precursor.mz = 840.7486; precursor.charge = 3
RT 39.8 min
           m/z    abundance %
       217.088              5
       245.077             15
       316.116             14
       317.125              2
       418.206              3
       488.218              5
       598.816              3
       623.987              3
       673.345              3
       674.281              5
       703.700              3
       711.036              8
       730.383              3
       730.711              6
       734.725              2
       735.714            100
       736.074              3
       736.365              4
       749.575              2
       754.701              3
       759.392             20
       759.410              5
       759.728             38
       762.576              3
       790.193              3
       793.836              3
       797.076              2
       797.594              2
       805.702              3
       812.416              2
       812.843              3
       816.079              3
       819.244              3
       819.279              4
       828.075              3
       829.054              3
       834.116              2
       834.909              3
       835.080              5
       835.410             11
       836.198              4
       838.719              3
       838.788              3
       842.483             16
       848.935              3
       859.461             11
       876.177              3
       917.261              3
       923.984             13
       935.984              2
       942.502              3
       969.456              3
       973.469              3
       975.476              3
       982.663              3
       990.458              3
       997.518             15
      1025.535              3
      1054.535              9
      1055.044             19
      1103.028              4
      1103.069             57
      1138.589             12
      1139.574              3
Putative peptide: DEAPNFEANTTIGRIRFHDFLG
Match probability: 90%
Competing matches: -
Modifications: none
Chemical formula: C112H166N32O35
Theoretical neutral mass: 2519.2193 Da
Matched intensity: 68%
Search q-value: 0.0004
Protein match: Peroxiredoxin-6 (Prdx6, O08709)
Protein positions: 9-30
Taxon: Mus musculus
Residues the ladder does not order: D1-E2, A8-G22
Peak annotations:
| m/z | ion |
|---|---|
| 859.461 | y15^2+ |
| 923.984 | y16^2+ |
| 997.518 | y17^2+ |
| 1054.535 | y18^2+ |
| 1103.069 | y19^2+ |
| 735.714 | y19^3+ |
| 1138.589 | y20^2+ |
| 759.392 | y20^3+ |
| 245.077 | b2 |
| 316.116 | b3 |
| 674.281 | b6 |
| 835.080 | precursor-17^3+ |
| 488.218 | PNFE internal |
| 759.728 | y20^3+ isotope |
| 835.410 | precursor-17^3+ isotope |
| 1055.044 | y18^2+ isotope |

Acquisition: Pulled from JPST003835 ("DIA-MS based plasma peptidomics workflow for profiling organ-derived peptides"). The sample was prepared from Mus musculus. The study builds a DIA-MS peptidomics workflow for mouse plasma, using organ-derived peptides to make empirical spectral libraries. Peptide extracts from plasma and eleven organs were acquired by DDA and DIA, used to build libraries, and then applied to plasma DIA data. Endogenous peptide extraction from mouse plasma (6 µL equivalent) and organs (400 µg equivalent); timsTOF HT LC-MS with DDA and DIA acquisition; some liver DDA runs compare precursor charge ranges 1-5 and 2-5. Sample details: material: liver; extract: endogenous peptide extract. There was no protease digestion in this experiment. The mass spectrometer was timsTOF HT.